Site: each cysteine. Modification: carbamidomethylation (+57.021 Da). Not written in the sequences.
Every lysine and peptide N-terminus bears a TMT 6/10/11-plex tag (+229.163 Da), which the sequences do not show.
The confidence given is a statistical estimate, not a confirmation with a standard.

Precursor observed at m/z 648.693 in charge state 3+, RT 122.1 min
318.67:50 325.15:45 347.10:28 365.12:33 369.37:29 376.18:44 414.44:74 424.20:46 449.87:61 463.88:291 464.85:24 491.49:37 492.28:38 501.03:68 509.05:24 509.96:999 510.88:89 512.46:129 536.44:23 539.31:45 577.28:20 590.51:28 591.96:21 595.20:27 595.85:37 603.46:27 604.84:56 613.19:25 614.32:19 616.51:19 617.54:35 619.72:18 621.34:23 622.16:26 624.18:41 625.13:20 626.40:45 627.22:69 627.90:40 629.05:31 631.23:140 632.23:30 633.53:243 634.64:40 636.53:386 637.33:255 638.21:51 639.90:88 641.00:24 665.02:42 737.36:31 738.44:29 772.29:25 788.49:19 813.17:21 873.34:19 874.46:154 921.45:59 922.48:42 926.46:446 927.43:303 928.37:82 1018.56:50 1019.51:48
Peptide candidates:
1. IHEW(+31.99)VPPSTPYK (80%)
Marked peaks: y1 376.18, b5²⁺ 463.88, y7²⁺ 509.96, b6²⁺ 512.46, y2 539.31, y3 636.53, y4 737.36, y6 921.45, y6 13C 922.48, b5 926.46, b5 13C 927.43, y7 1018.56

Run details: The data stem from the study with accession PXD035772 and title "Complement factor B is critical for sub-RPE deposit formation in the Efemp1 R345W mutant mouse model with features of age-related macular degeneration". Organism: Mus musculus. The digesting enzyme was trypsin. Instrument: Orbitrap Fusion Lumos (fragmentation by CID). Low-resolution MS/MS; allow 0.5 m/z on fragment masses.